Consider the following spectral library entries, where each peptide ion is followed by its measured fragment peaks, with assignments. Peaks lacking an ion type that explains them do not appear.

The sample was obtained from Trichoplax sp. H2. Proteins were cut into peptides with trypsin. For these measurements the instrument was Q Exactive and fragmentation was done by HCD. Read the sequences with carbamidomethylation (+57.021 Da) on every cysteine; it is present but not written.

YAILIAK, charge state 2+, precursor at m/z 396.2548
86.0968   1.00 (imm L/I)
136.0755   0.73 (imm Y)
207.1121   0.26 (a2)
218.1497   0.16 (y2)
84.0813   0.14 (imm K-NH3)
129.1021   0.14 (y1-H2O)
147.1126   0.13 (y1)
227.1753   0.10 (int IL)
199.1802   0.09 (int IL-CO)
235.1073   0.09 (b2)
298.2122   0.09 (int AIL)
557.4000   0.08 (y5)
331.2338   0.08 (y3)
444.3186   0.07 (y4)
130.0863   0.07 (y1-NH3)
201.1233   0.04 (y2-NH3)
628.4402   0.02 (y6)
185.1288   0.02 (int AI)
Posterior probability: 99%

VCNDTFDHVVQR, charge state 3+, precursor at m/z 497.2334
120.0810   1.00 (imm F)
175.1185   0.82 (y1)
110.0717   0.64 (imm H)
402.2452   0.45 (y3)
133.0426   0.33 (imm C(cam))
501.3166   0.17 (y4)
615.7947   0.16 (y10 2+)
753.3936   0.14 (y6)
638.3712   0.14 (y5)
303.1765   0.13 (y2)
260.1056   0.10 (b2)
158.0923   0.09 (y1-NH3)
Posterior probability: 99%

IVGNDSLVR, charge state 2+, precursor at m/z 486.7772
86.0969   1.00 (imm L/I)
185.1647   0.63 (a2)
72.0814   0.28 (imm V)
760.3926   0.25 (y7)
474.3022   0.13 (y4)
213.1592   0.12 (b2)
175.1190   0.09 (y1)
859.4537   0.02 (y8)
129.1020   0.01 (int VG-CO)
157.0971   0.01 (int VG)
589.3300   0.01 (y5)
270.1801   0.01 (b3)
274.1862   0.01 (y2)
743.3663   0.01 (y7-NH3)
Posterior probability: 99%

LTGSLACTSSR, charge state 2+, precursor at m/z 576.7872
86.0968   1.00 (imm L/I)
681.2976   0.56 (y6)
187.1439   0.46 (a2)
938.4344   0.42 (y9)
610.2592   0.37 (y5)
215.1381   0.28 (b2)
794.3795   0.22 (y7)
175.1185   0.16 (y1)
341.1822   0.15 (b4-H2O)
197.1284   0.13 (b2-H2O)
254.1504   0.07 (b3-H2O)
881.4099   0.06 (y8)
228.0974   0.06 (int TGS-H2O)
450.2259   0.05 (y4)
246.1075   0.04 (int TGS)
262.1493   0.04 (y2)
305.6310   0.03 (y5 2+)
Posterior probability: 99%

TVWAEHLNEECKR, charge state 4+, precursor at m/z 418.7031
173.1283   1.00 (a2)
159.0913   0.35 (imm W)
175.1188   0.27 (y1)
201.1230   0.14 (b2)
643.2997   0.13 (y10 2+)
463.2449   0.10 (y3)
543.2568   0.08 (y8 2+)
232.1261   0.04 (y3 2+)
835.3700   0.04 (y6)
352.1624   0.04 (y5-H2O 2+)
607.7753   0.03 (y9 2+)
Posterior probability: 99%

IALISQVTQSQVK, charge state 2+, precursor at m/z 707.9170
298.2119   1.00 (b3)
1004.5297   0.98 (y9)
185.1282   0.92 (b2)
199.1804   0.37 (int LI-CO)
690.3764   0.35 (y6)
129.1019   0.32 (y1-H2O)
157.1330   0.30 (a2)
147.1125   0.25 (y1)
461.2706   0.24 (y4)
1117.6129   0.24 (y10)
227.1750   0.18 (int LI)
789.4474   0.16 (y7)
216.0976   0.08 (int SQ)
130.0865   0.08 (y1-NH3)
917.5012   0.07 (y8)
246.1802   0.07 (y2)
201.1232   0.07 (int IS)
230.1132   0.05 (int TQ)
Posterior probability: 99%